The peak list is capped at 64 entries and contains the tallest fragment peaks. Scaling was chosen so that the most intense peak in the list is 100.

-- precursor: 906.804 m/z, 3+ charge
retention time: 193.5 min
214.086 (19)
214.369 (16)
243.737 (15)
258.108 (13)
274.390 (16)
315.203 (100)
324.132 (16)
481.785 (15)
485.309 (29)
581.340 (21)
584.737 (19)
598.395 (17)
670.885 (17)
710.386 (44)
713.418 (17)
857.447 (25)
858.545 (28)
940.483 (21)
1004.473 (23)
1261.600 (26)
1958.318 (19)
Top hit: PDRVLEFM[Oxidation]QEVEEELFLLGIPAK (fairly confident)
Modified residues: oxidation on M8
Intensity explained: 71%
From protein: Glutamine synthetase (glnA, Q8KCK4)
Species: Chlorobaculum tepidum
What each peak is: 315.203 = y3, 710.386 = b6, 485.309 = y5, 858.545 = y8, 1261.600 = b10, 857.447 = b7, 1004.473 = b8, 940.483 = b8-64, 581.340 = b5, 598.395 = y6, 670.885 = y12-18^2, 258.108 = internal QE

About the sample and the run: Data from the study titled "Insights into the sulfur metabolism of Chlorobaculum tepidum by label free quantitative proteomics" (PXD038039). Taxon: Chlorobaculum tepidum TLS. Conditions of this sample: material: whole cell lysate; time: 40 hours post incubation. For digestion, trypsin was used. Precursors were fragmented using HCD.